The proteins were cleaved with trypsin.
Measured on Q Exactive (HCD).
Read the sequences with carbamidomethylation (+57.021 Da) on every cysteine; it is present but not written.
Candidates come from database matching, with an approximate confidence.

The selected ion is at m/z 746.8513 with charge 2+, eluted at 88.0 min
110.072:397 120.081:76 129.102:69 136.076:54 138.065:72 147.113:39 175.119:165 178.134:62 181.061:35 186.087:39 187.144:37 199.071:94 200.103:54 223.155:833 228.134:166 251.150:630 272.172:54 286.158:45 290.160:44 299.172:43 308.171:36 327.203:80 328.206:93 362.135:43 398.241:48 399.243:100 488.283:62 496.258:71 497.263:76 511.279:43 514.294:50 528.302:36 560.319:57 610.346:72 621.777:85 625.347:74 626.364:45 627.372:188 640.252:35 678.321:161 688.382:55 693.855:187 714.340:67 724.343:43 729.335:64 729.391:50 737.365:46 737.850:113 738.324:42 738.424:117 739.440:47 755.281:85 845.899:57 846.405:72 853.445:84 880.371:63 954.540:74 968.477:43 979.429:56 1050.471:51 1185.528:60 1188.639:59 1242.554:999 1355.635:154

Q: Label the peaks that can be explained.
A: 175.119 = y1+ +R, 488.283 = y4+ +ALE, 625.347 = y5+ +H, 738.424 = y6+ +L, 853.445 = y7+ +D, 968.477 = y8+ +D, 1185.528 = y10+ +GC, 1242.554 = y11+ +G, 621.777 = y11++, 1355.635 = y12+ +I, 678.321 = y12++, 251.150 = b2+ +HI, 308.171 = b3+ +G, 640.252 = b6+ +GCD, 755.281 = b7+ +D, 290.160 = b3-H2O+, 223.155 = a2+, 737.850 = precursor-H2O++, 228.134 = internal IGG, 110.072 = imm H

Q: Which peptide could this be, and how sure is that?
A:
- HIGGCDDLHALER (confident)

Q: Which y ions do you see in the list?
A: y1, y4, y5, y6, y7, y8, y10, y11 and y12.

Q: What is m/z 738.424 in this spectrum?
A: The peak at m/z 738.424 is assigned to y6+, which represents the last 6 residues (LHALER), charge 1+.

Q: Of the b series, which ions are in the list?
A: b2, b3, b6 and b7.